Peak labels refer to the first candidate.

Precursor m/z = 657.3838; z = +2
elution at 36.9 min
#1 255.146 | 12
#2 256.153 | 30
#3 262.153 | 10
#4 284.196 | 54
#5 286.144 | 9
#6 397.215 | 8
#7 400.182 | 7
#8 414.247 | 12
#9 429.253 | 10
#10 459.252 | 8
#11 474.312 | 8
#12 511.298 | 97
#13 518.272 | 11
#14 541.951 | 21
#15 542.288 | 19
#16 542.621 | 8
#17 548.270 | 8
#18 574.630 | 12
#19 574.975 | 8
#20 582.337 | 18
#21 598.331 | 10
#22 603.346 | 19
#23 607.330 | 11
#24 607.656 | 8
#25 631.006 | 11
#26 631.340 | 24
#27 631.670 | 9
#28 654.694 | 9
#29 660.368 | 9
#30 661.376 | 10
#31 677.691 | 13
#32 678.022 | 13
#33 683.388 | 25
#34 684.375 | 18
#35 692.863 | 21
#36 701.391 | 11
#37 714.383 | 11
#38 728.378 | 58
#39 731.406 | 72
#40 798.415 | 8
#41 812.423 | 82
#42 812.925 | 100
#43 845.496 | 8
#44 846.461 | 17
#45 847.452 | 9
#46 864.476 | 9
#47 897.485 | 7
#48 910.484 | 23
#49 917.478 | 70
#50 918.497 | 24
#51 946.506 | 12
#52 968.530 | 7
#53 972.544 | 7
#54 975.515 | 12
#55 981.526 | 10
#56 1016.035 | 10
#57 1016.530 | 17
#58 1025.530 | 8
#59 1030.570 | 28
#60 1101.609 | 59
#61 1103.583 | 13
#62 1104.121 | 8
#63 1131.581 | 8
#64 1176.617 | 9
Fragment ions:
y2 +SR 262.15
y4 +VL 474.31
y5 +E 603.35
y6 +Q 731.41
y7 +W 917.48
y7(2+) 459.25
y8 +L 1030.57
y9 +A 1101.61
b3 +LVA 284.20
y6-NH3 714.38
First choice: LVALWQEVLSR (confident)
Monoisotopic mass: 1312.7503 Da
Precursor mass error: +2.1 ppm
Explained intensity: 26%
Cleavages seen: 7 of 10
Protein's organism: Myxococcus xanthus
Measured neutral mass: 1312.753 Da
Order not shown by the fragments: L1-V2, V8-L9, S10-R11
Probable co-eluting peptide: RGQGPETTIVHHAAPAPVAASVGVEYTAPAAPR, 5+, precursor 656.55. Ions: y4 414.25, y5 511.30, y6 582.34, y7 683.39, y11 1131.58, b11 1176.62

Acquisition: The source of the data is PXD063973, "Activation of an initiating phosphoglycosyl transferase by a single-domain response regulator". The sample was sourced from Myxococcus xanthus DK 1622. Sample details: strain: DK1622 background; material: cells. Proteins were digested with trypsin. The mass spectrometer used was Orbitrap Exploris 480, with HCD as the fragmentation method.